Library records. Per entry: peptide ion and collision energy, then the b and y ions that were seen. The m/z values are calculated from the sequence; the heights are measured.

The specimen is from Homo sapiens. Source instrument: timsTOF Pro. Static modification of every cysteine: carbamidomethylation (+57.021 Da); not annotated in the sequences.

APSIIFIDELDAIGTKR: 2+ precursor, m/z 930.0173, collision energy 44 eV
256.129: 43 <b3+>
404.262: 63 <y3+>
482.297: 64 <b5+>
574.367: 12 <y5+>
629.366: 100 <b6+>
645.404: 33 <y6+>
742.450: 17 <b7+>
760.431: 62 <y7+>
1117.585: 83 <y10+>
1230.669: 12 <y11+>
1377.737: 47 <y12+>

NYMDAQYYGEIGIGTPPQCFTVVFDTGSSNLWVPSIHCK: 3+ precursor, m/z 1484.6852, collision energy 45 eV
444.202: 67 <y3+>
524.181: 21 <b4+>
723.277: 13 <b6+>
741.371: 60 <y6+>
840.440: 13 <y7+>
850.907: 33 <y15++>
886.340: 53 <b7+>
1049.403: 14 <b8+>
1074.033: 77 <y19++>
1106.425: 58 <b9+>
1348.551: 14 <b11+>
1388.665: 41 <y24++>
1467.699: 73 <y26++>
1484.731: 13 <y13+>
1552.752: 100 <y28++>

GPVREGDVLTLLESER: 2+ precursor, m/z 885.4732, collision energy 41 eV
304.162: 28 <y2+>
391.194: 55 <y3+>
410.251: 33 <b4+>
520.236: 12 <y4+>
539.294: 9 <b5+>
596.315: 21 <b6+>
633.320: 64 <y5+>
711.342: 100 <b7+>
746.404: 21 <y6+>
810.410: 47 <b8+>
847.452: 22 <y7+>
1059.604: 24 <y9+>
1137.626: 9 <b11+>
1360.695: 9 <y12+>

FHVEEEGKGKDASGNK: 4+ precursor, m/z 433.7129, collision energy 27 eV
261.156: 27 <y2+>
285.135: 100 <b2+>
318.177: 21 <y3+>
384.203: 36 <b3+>
388.698: 12 <y8++>
405.209: 27 <y4+>
476.246: 23 <y5+>
481.257: 24 <y10++>
513.246: 31 <b4+>
591.273: 40 <y6+>
610.299: 6 <y12++>
642.288: 17 <b5+>
674.821: 26 <y13++>
707.833: 24 <b13++>
771.331: 5 <b6+>
776.390: 29 <y8+>
904.485: 5 <y9+>
1090.549: 6 <y11+>

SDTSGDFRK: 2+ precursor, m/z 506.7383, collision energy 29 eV
303.214: 13 <y2+>
304.114: 36 <b3+>
450.282: 45 <y3+>
563.194: 13 <b6+>
565.309: 26 <y4+>
622.331: 77 <y5+>
709.363: 100 <y6+>
810.410: 28 <y7+>
866.364: 7 <b8+>
925.437: 3 <y8+>

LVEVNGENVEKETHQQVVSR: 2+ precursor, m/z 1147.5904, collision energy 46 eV
361.219: 20 <y3+>
460.288: 83 <y4+>
588.346: 98 <y5+>
716.405: 41 <y6+>
741.378: 19 <b7+>
853.464: 69 <y7+>
855.421: 43 <b8+>
954.489: 85 <b9+>
954.512: 91 <y8+>
1083.532: 100 <b10+>
1083.554: 43 <y9+>
1211.627: 78 <b11+>
1340.692: 24 <y11+>
1682.846: 74 <y14+>

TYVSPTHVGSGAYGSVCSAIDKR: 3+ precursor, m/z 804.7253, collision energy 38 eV
265.118: 100 <b2+>
303.214: 65 <y2+>
345.201: 42 <y6++>
364.187: 19 <b3+>
418.241: 38 <y3+>
425.216: 66 <y7++>
451.219: 33 <b4+>
515.254: 21 <b10++>
518.266: 29 <y9++>
531.325: 7 <y4+>
546.777: 48 <y10++>
548.271: 32 <b5+>
579.283: 34 <b12++>
602.362: 13 <y5+>
628.309: 44 <y11++>
663.827: 23 <y12++>
689.325: 19 <b14++>
689.394: 56 <y6+>
732.841: 17 <b15++>
764.365: 35 <y15++>
786.378: 20 <b7+>
813.899: 17 <y16++>
849.425: 55 <y7+>
862.391: 19 <b17++>
882.428: 36 <y17++>
885.446: 26 <b8+>
932.952: 19 <y18++>
942.468: 27 <b9+>
948.493: 26 <y8+>
981.479: 53 <y19++>
1024.995: 26 <y20++>
1035.525: 30 <y9+>
1055.481: 37 <b21++>
1074.529: 36 <y21++>
1092.547: 17 <y10+>
1157.559: 7 <b12+>
1255.610: 17 <y11+>
1320.622: 34 <b13+>
1377.643: 30 <b14+>
1464.675: 17 <b15+>